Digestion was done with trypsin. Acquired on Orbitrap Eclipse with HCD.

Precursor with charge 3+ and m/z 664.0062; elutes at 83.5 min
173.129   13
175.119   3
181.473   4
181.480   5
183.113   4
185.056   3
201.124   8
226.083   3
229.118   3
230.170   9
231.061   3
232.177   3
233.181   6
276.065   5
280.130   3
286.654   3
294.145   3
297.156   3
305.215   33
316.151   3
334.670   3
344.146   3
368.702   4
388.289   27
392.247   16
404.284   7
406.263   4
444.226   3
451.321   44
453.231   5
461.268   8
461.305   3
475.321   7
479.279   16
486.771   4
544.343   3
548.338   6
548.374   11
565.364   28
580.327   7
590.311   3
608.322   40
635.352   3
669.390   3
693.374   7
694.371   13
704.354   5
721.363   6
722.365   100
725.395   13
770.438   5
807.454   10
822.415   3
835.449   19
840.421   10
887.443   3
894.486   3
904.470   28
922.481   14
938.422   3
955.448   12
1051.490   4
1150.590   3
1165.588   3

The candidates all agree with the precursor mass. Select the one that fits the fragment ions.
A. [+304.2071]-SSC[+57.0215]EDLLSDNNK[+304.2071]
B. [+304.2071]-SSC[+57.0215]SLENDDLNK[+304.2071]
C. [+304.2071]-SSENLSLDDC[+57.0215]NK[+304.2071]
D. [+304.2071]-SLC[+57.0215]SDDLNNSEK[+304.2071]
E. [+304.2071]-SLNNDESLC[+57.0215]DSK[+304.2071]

Answer: C
In terms of matched b and y ions, the counts are 4 for A, 4 for B, 12 for C, 2 for D and 2 for E.

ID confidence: firm, 99%
Annotation:
  173.13 int LS-CO
  183.11 int LS-H2O
  201.12 int LS
  229.12 int LD
  231.06 int DD
  276.07 int DC[+57.0215]
  305.22 cleaved tag
  316.15 int SLD
  344.15 int LDD
  392.25 b1
  451.32 y1
  461.27 b2-H2O
  479.28 b2
  548.34 y2-NH3
  565.36 y2
  580.33 a3
  590.31 b3-H2O
  608.32 b3
  694.37 a4
  704.35 b4-H2O
  722.37 b4
  725.40 y3
  807.45 a5
  822.42 y4-H2O
  835.45 b5
  840.42 y4
  894.49 a6
  904.47 b6-H2O
  922.48 b6
  938.42 y5-NH3
  955.45 y5
  1150.59 b8